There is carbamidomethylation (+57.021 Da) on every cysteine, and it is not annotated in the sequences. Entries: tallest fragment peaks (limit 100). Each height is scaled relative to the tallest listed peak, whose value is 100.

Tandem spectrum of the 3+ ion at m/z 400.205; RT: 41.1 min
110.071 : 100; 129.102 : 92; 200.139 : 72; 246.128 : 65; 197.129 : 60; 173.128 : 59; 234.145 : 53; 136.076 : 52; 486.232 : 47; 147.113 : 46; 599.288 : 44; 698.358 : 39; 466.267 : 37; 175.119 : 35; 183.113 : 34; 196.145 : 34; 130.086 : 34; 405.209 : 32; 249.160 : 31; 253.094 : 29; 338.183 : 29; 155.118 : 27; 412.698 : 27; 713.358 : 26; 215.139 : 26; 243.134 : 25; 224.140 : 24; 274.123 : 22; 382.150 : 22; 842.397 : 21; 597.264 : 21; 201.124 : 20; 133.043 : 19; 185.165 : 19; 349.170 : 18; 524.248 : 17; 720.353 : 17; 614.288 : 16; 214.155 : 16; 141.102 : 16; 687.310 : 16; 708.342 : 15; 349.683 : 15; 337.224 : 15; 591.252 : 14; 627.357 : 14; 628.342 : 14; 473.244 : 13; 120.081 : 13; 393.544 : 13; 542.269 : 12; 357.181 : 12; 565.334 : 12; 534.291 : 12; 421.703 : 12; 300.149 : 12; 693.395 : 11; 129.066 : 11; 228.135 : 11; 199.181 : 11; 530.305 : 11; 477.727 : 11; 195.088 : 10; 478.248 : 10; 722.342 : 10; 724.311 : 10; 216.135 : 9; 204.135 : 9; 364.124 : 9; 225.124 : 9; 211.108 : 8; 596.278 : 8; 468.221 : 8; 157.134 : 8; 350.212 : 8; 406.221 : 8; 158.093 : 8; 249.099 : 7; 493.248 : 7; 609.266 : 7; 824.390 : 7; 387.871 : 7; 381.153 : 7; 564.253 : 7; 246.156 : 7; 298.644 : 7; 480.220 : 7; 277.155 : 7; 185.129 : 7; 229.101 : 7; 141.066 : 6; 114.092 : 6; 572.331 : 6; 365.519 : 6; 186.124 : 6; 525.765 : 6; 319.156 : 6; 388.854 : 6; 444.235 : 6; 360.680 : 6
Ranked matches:
1. NICLVGHGGSGK: confident, 99%
Elemental formula: C49H83N17O16S
Matched intensity: 29%
Backbone bonds with an ion: 8 of 11
Labelled peaks: 147.113: y1 +K, 204.135: y2 +G, 405.209: y5 +GGS, 542.269: y6 +H, 599.288: y7 +G, 300.149: y7^2, 698.358: y8 +V, 349.683: y8^2, 406.221: y9^2 +L, 228.135: b2 +NI, 129.102: y1-H2O, 130.086: y1-NH3, 186.124: y2-H2O, 477.727: y10-NH3^2, 211.108: b2-NH3, 200.139: a2, 110.071: immonium H, 133.043: immonium C(cam)
Another precursor seems to contribute: QLLEVQHDSK (3+), giving 234.145: y2, 349.170: y3, 486.232: y4, 614.288: y5, 713.358: y6, 842.397: y7

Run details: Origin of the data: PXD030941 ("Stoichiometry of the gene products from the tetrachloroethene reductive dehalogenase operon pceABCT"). The sample was obtained from Dehalobacter restrictus. Digest: trypsin. Acquired on Orbitrap Exploris 480 with HCD.